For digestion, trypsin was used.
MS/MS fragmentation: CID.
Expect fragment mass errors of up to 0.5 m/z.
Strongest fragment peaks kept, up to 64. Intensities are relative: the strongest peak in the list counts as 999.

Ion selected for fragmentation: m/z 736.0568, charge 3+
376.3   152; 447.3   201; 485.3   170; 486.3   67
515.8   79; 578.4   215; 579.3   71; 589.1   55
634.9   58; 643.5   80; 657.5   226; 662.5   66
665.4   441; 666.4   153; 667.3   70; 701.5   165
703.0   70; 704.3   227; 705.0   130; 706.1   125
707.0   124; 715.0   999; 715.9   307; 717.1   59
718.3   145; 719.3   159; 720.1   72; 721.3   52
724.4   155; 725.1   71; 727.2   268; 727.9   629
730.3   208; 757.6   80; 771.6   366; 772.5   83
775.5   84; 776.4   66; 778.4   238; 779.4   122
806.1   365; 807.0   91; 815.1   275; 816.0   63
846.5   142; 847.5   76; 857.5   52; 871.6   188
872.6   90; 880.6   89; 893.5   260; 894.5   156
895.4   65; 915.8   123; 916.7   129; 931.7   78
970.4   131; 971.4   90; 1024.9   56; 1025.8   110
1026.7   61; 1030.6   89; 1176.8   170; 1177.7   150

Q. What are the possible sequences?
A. (tmt)-DLFGLASNEHDLSMAK(tmt) [firm]

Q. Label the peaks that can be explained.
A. 715.0 [b11++], 665.4 [y4+], 771.6 [b12++], 806.1 [b13-H2O++], 815.1 [b13++], 893.5 [y6+], 778.4 [y5+], 657.5 [b10++], 578.4 [y3+], 730.3 [precursor-H2O+++], 447.3 [y2+], 871.6 [b14-H2O++], 1176.8 [b9+], 894.5 [y6+ isotope], 666.4 [y4+ isotope], 376.3 [y1+], 1177.7 [b9+ isotope], 846.5 [b6+], 779.4 [y5+ isotope], 1030.6 [y7+], 880.6 [b14++], 775.5 [b5+], 931.7 [y15++], 847.5 [b6+ isotope], 579.3 [y3+ isotope], 662.5 [b4+], 589.1 [b9++]

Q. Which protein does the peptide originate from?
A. DCC-interacting protein 13-beta (APPL2, Q8NEU8), residues 131 to 146.